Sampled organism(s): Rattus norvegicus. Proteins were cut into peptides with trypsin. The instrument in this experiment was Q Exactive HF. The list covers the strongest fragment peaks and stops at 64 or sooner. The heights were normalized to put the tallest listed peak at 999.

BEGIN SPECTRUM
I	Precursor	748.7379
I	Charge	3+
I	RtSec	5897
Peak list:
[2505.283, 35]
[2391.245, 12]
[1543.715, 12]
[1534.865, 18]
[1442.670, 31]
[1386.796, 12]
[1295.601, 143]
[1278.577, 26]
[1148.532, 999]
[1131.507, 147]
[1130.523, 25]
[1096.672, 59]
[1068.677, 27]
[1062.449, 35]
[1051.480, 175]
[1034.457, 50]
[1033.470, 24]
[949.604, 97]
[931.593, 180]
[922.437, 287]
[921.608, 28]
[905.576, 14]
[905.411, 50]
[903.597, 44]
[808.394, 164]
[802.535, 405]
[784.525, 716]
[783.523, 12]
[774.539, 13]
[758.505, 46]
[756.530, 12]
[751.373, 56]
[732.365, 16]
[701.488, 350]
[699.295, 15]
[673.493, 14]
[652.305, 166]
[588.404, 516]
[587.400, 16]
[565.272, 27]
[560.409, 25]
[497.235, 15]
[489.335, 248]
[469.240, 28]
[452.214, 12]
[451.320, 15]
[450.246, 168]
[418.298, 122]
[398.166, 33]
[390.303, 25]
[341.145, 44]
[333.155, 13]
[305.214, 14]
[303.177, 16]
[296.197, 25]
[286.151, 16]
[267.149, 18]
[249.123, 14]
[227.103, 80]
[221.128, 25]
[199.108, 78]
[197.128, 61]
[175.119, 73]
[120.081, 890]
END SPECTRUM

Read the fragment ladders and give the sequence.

Given a precursor m/z of 748.7379 and a charge of 3+, the neutral mass equals 2243.192 Da.

y ladder (C-terminus first), start = water + proton (19.018):
y1 175.119: +156.101 = R
y2 303.177: +128.058 = Q
y3 450.246: +147.069 = F
y4 565.272: +115.026 = D
y5 652.305: +87.033 = S
y6 751.373: +99.068 = V
y7 808.394: +57.021 = G
y8 922.437: +114.043 = N
y9 1051.480: +129.043 = E
y10 1148.532: +97.052 = P
y11 1295.601: +147.069 = F
y12 1442.670: +147.069 = F
y13 1543.715: +101.045 = T
Step from the last y ion to MH+: 700.48 = a gap that this step does not resolve

b series, N-terminal end first, starting from the mass of a proton (1.007):
b1 418.298: +417.291 = L/I with the terminal +304.21
b2 489.335: +71.037 = A
b3 588.404: +99.069 = V
b4 701.488: +113.084 = L/I
b5 802.535: +101.047 = T
b6 949.604: +147.069 = F
b7 1096.672: +147.068 = F

Answer: the peptide is (tmtpro)-IAVLTFFPENGVSDFQR, with calculated mass 2243.191 Da. Telling L from I takes more than these masses.

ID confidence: 99%
What each peak is: {"175.119": "y1", "303.177": "y2", "450.246": "y3", "565.272": "y4", "652.305": "y5", "751.373": "y6", "808.394": "y7", "922.437": "y8", "1051.480": "y9", "1148.532": "y10", "1295.601": "y11", "1442.670": "y12", "1543.715": "y13", "418.298": "b1", "489.335": "b2", "588.404": "b3", "701.488": "b4", "802.535": "b5", "949.604": "b6", "1096.672": "b7", "286.151": "y2-17", "905.411": "y8-17", "1033.470": "y9-18", "1034.457": "y9-17", "1130.523": "y10-18", "1131.507": "y10-17", "1278.577": "y11-17", "784.525": "b5-18", "931.593": "b6-18", "390.303": "a1", "560.409": "a3", "673.493": "a4", "774.539": "a5", "921.608": "a6", "1068.677": "a7", "199.108": "internal PE-28", "221.128": "internal TF-28", "227.103": "internal PE", "249.123": "internal TF", "341.145": "internal PEN", "398.166": "internal PENG", "497.235": "internal PENGV", "120.081": "imm F", "305.214": "whole tag"}